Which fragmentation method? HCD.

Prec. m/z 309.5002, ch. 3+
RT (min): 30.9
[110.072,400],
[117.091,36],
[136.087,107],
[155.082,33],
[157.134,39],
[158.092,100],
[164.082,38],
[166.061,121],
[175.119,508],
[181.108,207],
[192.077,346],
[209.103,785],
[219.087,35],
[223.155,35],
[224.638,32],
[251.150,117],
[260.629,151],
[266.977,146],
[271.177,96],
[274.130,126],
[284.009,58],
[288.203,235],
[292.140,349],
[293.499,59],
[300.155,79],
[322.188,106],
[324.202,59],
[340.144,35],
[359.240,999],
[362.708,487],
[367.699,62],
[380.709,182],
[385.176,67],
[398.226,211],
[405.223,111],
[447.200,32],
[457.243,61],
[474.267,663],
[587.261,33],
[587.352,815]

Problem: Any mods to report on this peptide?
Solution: No, none to report.

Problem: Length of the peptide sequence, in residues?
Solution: 8 amino acid residues.

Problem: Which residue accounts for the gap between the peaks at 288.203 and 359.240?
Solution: The gap amounts to 71.037; the matching residue is alanine (A) at residue mass 71.037.

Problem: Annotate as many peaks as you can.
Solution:
- 110.072: immonium H
- 158.092: y1-NH3
- 175.119: y1
- 181.108: internal AH-CO
- 209.103: internal AH
- 223.155: internal HL-CO
- 251.150: internal HL
- 271.177: y2-NH3
- 288.203: y2
- 300.155: internal LDA
- 322.188: internal AHL
- 340.144: b3
- 359.240: y3
- 362.708: y6++
- 398.226: y7++
- 457.243: y4-NH3
- 474.267: y4
- 587.352: y5

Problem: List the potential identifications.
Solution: MAHLDAIR (99%)

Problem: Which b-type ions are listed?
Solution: b3.

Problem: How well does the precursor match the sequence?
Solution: The error is -1.7 ppm, given a calculated m/z of 309.5007.

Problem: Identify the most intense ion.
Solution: The identity of the m/z 359.240 peak is y3: the last 3 residues (AIR), charge 1+.